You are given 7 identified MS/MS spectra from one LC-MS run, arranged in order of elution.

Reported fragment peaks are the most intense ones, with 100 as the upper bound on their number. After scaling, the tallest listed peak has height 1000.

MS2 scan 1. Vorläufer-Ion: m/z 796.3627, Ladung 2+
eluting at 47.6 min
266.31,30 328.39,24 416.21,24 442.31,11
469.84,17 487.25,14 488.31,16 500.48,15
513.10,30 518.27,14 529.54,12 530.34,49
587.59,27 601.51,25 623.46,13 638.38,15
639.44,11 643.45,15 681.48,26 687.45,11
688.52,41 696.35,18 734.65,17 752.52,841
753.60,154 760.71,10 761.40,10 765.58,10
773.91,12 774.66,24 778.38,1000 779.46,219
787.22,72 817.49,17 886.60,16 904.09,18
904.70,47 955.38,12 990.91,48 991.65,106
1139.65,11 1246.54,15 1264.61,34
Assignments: 328.39 y2 +FR(+6) | 587.59 y5 +SGD | 991.65 y9 | 752.52 y14^2 | 601.51 b6 | 1264.61 b13
Peptide: SLGDDISSETSGDFR(+6) (very strong, 99%)
Modifications: a heavy SILAC label on R15; Explained intensity: 34%; Bonds covered: 4 of 14

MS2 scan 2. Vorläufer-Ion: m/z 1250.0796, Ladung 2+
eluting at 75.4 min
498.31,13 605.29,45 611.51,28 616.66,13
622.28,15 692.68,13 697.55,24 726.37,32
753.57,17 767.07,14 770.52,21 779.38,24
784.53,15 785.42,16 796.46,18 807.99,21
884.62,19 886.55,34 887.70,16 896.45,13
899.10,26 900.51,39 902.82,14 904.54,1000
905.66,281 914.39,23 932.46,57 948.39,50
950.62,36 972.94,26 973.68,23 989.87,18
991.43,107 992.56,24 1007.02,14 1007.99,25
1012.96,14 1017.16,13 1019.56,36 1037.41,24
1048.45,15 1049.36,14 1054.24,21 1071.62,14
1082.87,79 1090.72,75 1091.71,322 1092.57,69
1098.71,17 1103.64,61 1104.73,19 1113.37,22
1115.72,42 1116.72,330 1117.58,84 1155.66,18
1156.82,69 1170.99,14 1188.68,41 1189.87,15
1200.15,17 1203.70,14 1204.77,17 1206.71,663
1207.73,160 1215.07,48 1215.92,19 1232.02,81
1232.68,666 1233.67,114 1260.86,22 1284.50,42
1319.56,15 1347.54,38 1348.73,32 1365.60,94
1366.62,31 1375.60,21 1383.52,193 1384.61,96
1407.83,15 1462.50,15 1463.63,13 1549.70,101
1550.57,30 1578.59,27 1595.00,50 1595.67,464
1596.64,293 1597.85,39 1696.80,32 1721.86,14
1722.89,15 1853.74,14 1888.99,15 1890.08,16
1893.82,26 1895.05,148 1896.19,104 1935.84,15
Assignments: 611.51 y5 | 904.54 y8 +PPV | 1116.72 y10 +PD | 1375.60 y12 +C(cam)V | 1549.70 y14 +SS | 1696.80 y15 +F | 1895.05 y17 +PT | 1054.24 y19^2 +PD | 605.29 b6 | 950.62 b9 +PTF | 1037.41 b10 +S | 1284.50 b12 +SC(cam) | 1383.52 b13 +V | 1595.67 b15 +PD | 886.55 y8-H2O | 932.46 b9-H2O | 1365.60 b13-H2O | 887.70 y8-H2O iso1 | 905.66 y8 iso1 | 1117.58 y10 iso1 | 1366.62 b13-H2O iso1 | 1384.61 b13 iso1 | 1550.57 y14 iso1 | 1596.64 b15 iso1 | 1896.19 y17 iso1
Peptide: MGFGPDPTFSSC(cam)VPDPPVISEEK(+6) (very strong, 99%)
Modifications: carbamidomethylation on C12 and a heavy SILAC label on K23; Explained intensity: 49%; Bonds covered: 10 of 22

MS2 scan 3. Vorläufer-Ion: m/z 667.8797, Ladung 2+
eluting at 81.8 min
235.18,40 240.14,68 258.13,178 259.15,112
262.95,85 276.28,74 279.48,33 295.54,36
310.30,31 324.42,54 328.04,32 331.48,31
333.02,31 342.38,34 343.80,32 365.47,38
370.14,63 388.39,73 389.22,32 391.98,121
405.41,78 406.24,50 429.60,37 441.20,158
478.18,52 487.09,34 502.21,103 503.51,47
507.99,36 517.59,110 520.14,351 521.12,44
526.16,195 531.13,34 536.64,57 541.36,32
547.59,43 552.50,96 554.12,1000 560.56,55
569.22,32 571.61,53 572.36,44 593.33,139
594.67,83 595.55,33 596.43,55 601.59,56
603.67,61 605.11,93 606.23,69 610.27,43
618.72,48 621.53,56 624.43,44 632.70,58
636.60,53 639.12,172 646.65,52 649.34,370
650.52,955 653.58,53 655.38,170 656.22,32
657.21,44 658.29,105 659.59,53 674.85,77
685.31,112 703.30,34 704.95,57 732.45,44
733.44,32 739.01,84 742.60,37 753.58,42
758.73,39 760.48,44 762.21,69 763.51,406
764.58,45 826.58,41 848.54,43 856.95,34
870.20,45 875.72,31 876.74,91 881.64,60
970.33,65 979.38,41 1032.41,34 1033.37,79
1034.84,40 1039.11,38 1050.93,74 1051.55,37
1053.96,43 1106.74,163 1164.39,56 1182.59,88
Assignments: 593.33 y5 | 650.52 y6 +G | 763.51 y7 +I | 876.74 y8 +L | 1106.74 y10 +DD | 685.31 b6 | 970.33 b9 +GDI | 1182.59 b11 +VL | 441.20 b4-H2O | 1051.55 b10-H2O | 554.12 y10^2 or b5-H2O | 764.58 y7 iso1
Peptide: EVDDLIGDIVLK(+6) (very strong, 99%)
Modifications: a heavy SILAC label on K12; Explained intensity: 36%; Bonds covered: 7 of 11

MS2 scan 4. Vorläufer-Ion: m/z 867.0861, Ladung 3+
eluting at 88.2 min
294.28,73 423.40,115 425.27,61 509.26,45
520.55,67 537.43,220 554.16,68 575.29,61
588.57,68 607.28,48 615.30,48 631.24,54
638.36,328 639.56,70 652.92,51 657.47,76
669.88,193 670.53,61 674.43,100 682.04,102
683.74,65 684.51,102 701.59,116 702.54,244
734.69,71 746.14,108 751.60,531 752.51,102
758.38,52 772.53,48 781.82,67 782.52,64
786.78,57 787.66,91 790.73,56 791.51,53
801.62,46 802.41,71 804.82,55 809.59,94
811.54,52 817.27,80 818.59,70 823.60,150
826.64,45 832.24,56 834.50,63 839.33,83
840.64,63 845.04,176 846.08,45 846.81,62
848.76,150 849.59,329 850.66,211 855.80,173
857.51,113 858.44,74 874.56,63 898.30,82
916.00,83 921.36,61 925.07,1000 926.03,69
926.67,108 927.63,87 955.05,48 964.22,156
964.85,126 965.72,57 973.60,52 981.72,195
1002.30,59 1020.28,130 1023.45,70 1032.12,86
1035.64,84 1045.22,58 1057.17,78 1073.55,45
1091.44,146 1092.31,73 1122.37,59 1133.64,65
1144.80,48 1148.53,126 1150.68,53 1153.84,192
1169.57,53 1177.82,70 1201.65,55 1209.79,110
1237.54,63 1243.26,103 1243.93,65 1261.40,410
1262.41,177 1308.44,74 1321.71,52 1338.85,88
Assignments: 294.28 y2 +LR(+6) | 423.40 y3 +E | 537.43 y4 +N | 638.36 y5 +T | 751.60 y6 +L | 964.85 y8 +NV | 1035.64 y9 +A | 1150.68 y10 +D | 1338.85 y12 +TS | 669.88 y12^2 | 790.73 y15^2 +AGI | 674.43 b6 | 834.50 b7 +C(cam) | 921.36 b8 +S | 1020.28 b9 +V | 1091.44 b10 +A | 1148.53 b11 +G | 1261.40 b12 +I | 682.04 b13^2 +T | 925.07 b18^2 | 981.72 b19^2 +L | 1032.12 b20^2 +T | 1153.84 b22^2 +NE | 746.14 y14-H2O^2 | 817.27 b7-NH3 | 1073.55 b10-H2O | 809.59 b16-H2O^2 | 916.00 b18-H2O^2 | 639.56 y5 iso1 | 752.51 y6 iso1 | 965.72 y8 iso1 | 1092.31 b10 iso1 | 1262.41 b12 iso1
Peptide: LNEDMAC(cam)SVAGITSDANVLTNELR(+6) (very strong, 99%)
Modifications: carbamidomethylation on C7 and a heavy SILAC label on R24; Explained intensity: 49%; Bonds covered: 16 of 23

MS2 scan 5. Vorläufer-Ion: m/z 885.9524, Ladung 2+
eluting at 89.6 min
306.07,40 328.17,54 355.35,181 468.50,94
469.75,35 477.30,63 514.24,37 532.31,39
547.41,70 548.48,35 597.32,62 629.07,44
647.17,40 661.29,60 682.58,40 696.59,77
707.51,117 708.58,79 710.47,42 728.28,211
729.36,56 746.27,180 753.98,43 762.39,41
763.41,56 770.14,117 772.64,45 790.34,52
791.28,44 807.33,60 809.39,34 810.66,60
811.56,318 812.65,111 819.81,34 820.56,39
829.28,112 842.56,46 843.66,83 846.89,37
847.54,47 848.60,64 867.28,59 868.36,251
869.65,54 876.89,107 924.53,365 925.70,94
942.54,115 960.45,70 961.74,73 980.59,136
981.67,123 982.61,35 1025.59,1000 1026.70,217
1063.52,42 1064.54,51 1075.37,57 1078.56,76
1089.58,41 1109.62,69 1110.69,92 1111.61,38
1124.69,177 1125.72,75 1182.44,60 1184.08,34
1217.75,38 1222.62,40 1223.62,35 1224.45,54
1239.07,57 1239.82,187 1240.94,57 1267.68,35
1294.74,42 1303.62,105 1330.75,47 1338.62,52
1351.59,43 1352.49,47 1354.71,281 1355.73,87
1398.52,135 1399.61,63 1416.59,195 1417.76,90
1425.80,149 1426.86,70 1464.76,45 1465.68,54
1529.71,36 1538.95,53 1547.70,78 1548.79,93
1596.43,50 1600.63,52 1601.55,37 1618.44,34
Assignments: 355.35 y3 +MAK(+6) | 468.50 y4 +I | 696.59 y6 +DL | 811.56 y7 +D | 924.53 y8 +L | 1025.59 y9 +T | 1124.69 y10 +V | 1239.82 y11 +D | 1354.71 y12 +D | 1425.80 y13 +A | 1538.95 y14 +L | 770.14 y14^2 | 532.31 b5 | 647.17 b6 +D | 746.27 b7 +V | 847.54 b8 +T | 960.45 b9 +L | 1303.62 b12 +DDL | 1416.59 b13 +I | 1547.70 b14 +M | 1222.62 y11-NH3 | 328.17 b3-H2O | 514.24 b5-H2O | 728.28 b7-H2O | 829.28 b8-H2O | 942.54 b9-H2O | 1398.52 b13-H2O | 1529.71 b14-H2O | 876.89 parent-H2O^2 | 729.36 b7-H2O iso1 | 812.65 y7 iso1 | 925.70 y8 iso1 | 1026.70 y9 iso1 | 1125.72 y10 iso1 | 1223.62 y11-NH3 iso1 | 1240.94 y11 iso1 | 1355.73 y12 iso1 | 1399.61 b13-H2O iso1 | 1417.76 b13 iso1 | 1426.86 y13 iso1 | 1548.79 b14 iso1
Peptide: MTLADDVTLDDLIMAK(+6) (very strong, 99%)
Modifications: a heavy SILAC label on K16; Explained intensity: 62%; Bonds covered: 12 of 15

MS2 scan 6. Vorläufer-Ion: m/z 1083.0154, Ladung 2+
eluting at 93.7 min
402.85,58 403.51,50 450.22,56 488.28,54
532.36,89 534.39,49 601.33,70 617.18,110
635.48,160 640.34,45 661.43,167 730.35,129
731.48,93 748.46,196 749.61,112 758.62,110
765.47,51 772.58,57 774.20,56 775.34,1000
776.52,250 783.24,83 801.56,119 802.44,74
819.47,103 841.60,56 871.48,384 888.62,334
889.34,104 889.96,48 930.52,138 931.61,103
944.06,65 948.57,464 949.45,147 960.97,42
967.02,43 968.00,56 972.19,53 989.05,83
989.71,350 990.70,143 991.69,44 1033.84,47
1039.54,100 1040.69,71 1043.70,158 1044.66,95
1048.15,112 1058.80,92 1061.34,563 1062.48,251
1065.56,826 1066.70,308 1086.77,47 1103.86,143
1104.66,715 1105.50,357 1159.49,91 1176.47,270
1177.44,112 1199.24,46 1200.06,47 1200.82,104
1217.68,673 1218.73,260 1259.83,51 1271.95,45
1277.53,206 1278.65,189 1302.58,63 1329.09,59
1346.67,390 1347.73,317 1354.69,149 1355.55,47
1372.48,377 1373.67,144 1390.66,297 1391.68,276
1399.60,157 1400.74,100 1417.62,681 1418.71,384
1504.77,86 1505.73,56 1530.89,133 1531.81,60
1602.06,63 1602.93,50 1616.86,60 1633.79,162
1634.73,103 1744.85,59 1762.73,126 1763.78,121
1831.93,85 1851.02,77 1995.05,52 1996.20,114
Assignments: 532.36 y4 | 661.43 y5 +E | 775.34 y6 +N | 888.62 y7 +L | 989.71 y8 +T | 1104.66 y9 +D | 1217.68 y10 +L | 1346.67 y11 +E | 1417.62 y12 +A | 1530.89 y13 +I | 635.48 b6 | 748.46 b7 +I | 819.47 b8 +A | 948.57 b9 +E | 1061.34 b10 +L | 1176.47 b11 +D | 1277.53 b12 +T | 1390.66 b13 +L | 1504.77 b14 +N | 1633.79 b15 +E | 1762.73 b16 +E | 871.48 y7-NH3 | 1399.60 y12-H2O | 617.18 b6-H2O | 730.35 b7-H2O | 930.52 b9-H2O | 1616.86 b15-NH3 | 1744.85 b16-H2O | 1831.93 b17-H2O | 1995.05 b18-H2O | 801.56 y14^2 or b8-H2O | 749.61 b7 iso1 | 776.52 y6 iso1 | 931.61 b9-H2O iso1 | 949.45 b9 iso1 | 990.70 y8 iso1 | 1062.48 b10 iso1 | 1105.50 y9 iso1 | 1177.44 b11 iso1 | 1218.73 y10 iso1 | 1278.65 b12 iso1 | 1347.73 y11 iso1 | 1391.68 b13 iso1 | 1400.74 y12-H2O iso1 | 1418.71 y12 iso1 | 1505.73 b14 iso1 | 1531.81 y13 iso1 | 1634.73 b15 iso1 | 1763.78 b16 iso1
Peptide: TAFDEAIAELDTLNEESYK(+6) (very strong, 99%)
Modifications: a heavy SILAC label on K19; Explained intensity: 70%; Bonds covered: 11 of 18

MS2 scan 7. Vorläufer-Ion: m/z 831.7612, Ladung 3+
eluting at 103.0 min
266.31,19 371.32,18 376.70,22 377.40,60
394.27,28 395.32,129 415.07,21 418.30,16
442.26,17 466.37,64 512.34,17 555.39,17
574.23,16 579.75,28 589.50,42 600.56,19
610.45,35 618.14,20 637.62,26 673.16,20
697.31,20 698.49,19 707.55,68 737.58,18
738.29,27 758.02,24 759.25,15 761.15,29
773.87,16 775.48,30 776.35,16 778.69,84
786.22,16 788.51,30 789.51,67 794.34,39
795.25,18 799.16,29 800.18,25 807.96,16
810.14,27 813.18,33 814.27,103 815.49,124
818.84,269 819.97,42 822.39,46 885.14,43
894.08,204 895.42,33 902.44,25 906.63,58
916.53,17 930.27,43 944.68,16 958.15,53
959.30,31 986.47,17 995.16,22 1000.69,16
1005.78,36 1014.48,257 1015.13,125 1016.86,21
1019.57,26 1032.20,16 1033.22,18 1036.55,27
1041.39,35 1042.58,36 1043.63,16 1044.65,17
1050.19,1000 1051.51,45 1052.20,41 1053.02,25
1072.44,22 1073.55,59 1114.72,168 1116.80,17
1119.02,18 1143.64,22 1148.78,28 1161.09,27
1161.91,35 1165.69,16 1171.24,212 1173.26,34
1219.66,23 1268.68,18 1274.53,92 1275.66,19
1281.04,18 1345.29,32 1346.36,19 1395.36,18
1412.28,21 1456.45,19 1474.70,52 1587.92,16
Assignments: 395.32 y3 +ELK(+6) | 466.37 y4 +A | 707.55 y6 +QI | 778.69 y7 +A | 906.63 y8 +Q | 1148.78 y10 +EL | 610.45 y11^2 +A | 788.51 y14^2 +DQI | 1274.53 b12 | 1474.70 b14 +AE | 894.08 b17^2 +LQA | 958.15 b18^2 +Q | 1014.48 b19^2 +I | 1050.19 b20^2 +A | 1114.72 b21^2 +E | 1171.24 b22^2 +L | 377.40 y3-H2O | 1143.64 b11-H2O | 1275.66 b12 iso1
Peptide: LEGDSTDLSDQIAELQAQIAELK(+6) (very strong, 99%)
Modifications: a heavy SILAC label on K23; Explained intensity: 51%; Bonds covered: 12 of 22

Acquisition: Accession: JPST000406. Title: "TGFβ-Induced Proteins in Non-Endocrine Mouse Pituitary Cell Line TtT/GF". The specimen is from Mus musculus. The study asks which proteins are induced by TGFβ in the mouse pituitary cell line TtT/GF, which has folliculostellate and pericyte-like properties. SILAC was used: vehicle-treated cells in light medium were mixed with heavy-labelled cells treated with TGFβ or with the TGFβ receptor I inhibitor SB431542, in three experiments, with fractionated samples measured twice. The sample: strain: TtT/GF; material: cultured cells; silac mix: vehicle (light) and TGFβ (heavy); fraction: fraction 1. The digesting enzyme was trypsin. Run on LTQ Orbitrap. Fragment masses are of low resolution, good to about 0.5 m/z.